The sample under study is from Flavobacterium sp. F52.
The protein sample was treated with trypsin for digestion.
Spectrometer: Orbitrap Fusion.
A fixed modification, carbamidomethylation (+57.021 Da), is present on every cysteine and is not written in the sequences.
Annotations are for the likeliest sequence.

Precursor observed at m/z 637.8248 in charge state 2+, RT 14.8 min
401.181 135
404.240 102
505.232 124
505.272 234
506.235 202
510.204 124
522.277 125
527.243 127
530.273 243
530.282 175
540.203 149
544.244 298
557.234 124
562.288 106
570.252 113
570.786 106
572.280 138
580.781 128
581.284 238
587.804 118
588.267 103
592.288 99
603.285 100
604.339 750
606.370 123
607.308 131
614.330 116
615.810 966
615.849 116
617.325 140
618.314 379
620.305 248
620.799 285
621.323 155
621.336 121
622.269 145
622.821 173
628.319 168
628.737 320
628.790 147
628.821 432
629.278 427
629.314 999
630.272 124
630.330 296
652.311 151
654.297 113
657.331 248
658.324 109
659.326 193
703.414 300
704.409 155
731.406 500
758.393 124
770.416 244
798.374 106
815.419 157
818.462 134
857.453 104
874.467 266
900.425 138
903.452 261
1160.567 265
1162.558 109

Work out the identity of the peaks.
y5+ at 505.232; y6+ at 618.314; y7+ at 731.406; y9+ at 903.452; y10++ at 530.282; b5+ at 544.244; b6+ at 657.331; b7+ at 770.416; b8+ at 857.453; y4-NH3+ at 401.181; precursor-H2O++ at 628.821; precursor-NH3++ at 629.314

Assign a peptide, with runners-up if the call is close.
TNRGDLLSGGER (0.99)

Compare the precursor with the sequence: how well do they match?
Theoretical m/z 637.8260; mass error -1.9 ppm.